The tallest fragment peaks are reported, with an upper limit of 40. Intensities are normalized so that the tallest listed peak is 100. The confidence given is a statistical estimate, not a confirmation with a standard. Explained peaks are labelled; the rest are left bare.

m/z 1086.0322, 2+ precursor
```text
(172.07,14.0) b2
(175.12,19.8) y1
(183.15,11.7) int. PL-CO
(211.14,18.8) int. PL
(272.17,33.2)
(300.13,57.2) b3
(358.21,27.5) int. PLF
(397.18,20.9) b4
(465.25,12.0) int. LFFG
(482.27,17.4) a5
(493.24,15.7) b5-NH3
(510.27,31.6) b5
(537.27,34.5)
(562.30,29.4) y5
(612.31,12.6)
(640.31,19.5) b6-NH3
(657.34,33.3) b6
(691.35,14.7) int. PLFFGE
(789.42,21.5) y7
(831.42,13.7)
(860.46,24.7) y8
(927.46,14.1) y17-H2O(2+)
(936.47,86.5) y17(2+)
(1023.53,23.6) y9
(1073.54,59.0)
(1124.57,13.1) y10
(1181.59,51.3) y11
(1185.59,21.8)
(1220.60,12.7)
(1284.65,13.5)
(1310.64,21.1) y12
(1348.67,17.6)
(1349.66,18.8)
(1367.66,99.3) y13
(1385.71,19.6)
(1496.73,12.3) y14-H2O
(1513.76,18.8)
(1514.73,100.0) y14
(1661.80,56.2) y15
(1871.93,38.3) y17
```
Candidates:
1. (+57.02)-GGQPLFFGEGTYANLSQTAR (moderate, 70%)
Observed mass: 2170.050 Da

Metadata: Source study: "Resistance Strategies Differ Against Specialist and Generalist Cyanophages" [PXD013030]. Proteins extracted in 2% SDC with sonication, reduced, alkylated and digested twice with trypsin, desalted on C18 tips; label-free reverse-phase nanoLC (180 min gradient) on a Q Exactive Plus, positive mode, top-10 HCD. The peptides result from digestion with trypsin. Dissociation method: HCD.